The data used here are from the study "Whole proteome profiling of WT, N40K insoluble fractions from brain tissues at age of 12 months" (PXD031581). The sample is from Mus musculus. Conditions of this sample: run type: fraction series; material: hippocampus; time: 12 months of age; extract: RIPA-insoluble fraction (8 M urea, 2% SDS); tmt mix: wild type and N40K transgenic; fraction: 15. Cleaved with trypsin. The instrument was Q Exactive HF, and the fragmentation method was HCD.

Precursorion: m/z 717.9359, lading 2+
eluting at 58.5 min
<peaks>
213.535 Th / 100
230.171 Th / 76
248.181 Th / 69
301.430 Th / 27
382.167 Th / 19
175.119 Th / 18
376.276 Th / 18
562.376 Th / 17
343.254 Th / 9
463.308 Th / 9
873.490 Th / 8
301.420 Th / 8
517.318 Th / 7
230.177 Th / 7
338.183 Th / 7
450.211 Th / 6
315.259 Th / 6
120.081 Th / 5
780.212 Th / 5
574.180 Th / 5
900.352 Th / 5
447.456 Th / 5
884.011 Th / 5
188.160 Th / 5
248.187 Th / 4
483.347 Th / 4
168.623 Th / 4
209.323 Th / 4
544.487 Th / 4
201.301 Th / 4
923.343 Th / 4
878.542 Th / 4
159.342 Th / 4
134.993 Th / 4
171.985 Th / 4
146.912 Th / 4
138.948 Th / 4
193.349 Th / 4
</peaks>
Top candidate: [TMT6plex]-ISSLQDVSK[TMT6plex]
How sure: 0.90
Error: +5.4 ppm
Matched intensity: 30%
Protein's organism: Mus musculus
Neutral mass: 1433.857 Da
Annotated peaks: 230.171 (cleaved tag); 315.259 (a1); 343.254 (b1); 376.276 (y1); 463.308 (y2); 517.318 (b3); 562.376 (y3); 873.490 (b6)